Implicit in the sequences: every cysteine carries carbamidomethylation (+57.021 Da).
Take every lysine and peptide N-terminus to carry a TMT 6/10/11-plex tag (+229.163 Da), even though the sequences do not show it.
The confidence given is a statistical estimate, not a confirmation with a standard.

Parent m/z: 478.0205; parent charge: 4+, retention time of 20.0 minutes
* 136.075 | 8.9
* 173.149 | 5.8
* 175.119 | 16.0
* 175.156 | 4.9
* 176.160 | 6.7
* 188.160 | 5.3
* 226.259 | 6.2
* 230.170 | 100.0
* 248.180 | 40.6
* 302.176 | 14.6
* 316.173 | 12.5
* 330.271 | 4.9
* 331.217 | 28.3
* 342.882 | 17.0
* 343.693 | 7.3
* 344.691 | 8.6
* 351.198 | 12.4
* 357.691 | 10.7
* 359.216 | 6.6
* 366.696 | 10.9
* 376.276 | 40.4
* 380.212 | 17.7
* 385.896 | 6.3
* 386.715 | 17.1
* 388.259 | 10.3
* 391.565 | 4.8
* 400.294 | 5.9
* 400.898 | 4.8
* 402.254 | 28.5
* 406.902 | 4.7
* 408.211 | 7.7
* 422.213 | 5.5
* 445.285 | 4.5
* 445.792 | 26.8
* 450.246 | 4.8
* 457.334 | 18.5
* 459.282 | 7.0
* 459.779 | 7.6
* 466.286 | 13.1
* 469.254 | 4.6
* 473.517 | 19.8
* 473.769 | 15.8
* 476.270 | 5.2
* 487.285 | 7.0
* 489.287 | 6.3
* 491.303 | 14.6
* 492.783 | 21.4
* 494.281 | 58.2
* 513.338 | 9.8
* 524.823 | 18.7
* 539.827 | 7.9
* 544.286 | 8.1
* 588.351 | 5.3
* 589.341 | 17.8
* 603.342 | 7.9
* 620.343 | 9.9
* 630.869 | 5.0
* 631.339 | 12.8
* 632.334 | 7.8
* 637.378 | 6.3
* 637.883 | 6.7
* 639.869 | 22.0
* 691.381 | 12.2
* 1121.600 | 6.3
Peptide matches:
1) TYHTEKAEDK: 0.99
Mods: only the fixed ones; Calculated monoisotopic mass: 1908.0561 Da; Explained intensity: 52%; Bonds covered: 9 of 9; Protein: Transmembrane 9 superfamily member 2 (TM9SF2, Q99805); Location: 127-136
Peak identities: y1 (376.276), y2 (491.303), y3 (620.343), y4 (691.381), y5(2+) (524.823), y6(2+) (589.341), y7(2+) (639.869), b1 (331.217), b2 (494.281), b3 (631.339), b3(2+) (316.173), b4(2+) (366.696), b6(3+) (406.902), y7-H2O(2+) (630.869), b2-H2O (476.270), b4-H2O(2+) (357.691), b5-H2O(2+) (422.213), a2 (466.286), a3 (603.342), precursor-H2O(4+) (473.517), precursor-NH3(4+) (473.769), TEK internal (588.351), Y immonium (136.075), intact tag (230.170)

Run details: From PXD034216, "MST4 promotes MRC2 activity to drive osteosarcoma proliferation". The biological material was derived from Homo sapiens. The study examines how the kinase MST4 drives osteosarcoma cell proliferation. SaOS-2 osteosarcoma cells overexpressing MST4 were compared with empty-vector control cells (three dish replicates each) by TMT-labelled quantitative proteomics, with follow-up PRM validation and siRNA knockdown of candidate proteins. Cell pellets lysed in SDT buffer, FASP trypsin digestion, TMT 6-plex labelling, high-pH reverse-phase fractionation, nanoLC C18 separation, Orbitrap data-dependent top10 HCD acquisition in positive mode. Protease: trypsin. The instrument in this experiment was Orbitrap Fusion; ions were fragmented by HCD.